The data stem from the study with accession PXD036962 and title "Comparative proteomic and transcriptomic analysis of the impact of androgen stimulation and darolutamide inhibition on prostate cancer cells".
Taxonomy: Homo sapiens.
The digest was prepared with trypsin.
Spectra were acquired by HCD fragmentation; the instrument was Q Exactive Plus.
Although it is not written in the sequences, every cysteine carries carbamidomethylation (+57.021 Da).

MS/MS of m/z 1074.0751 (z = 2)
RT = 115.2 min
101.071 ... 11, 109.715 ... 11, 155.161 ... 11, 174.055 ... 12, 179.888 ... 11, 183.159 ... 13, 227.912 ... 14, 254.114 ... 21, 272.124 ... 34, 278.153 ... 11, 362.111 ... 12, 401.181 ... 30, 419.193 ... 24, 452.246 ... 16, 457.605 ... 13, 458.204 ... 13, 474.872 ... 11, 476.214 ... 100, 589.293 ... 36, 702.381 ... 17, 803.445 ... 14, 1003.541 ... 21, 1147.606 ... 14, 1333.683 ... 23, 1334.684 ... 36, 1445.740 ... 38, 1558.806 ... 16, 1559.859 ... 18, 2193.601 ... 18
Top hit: (+27.99)-AATFGLILDDVSLTHLTFGK (weak, 40%); else none of these (weak, 60%)
Observed mass: 2146.136 Da
Annotated peaks: b5 = 476.214; b14 = 1445.740; b6 = 589.293; b3 = 272.124; b4-H2O = 401.181; b4 = 419.193; b3-H2O = 254.114; y9 = 1003.541; b7 = 702.381; y4 = 452.246; y7 = 803.445; b5-H2O = 458.204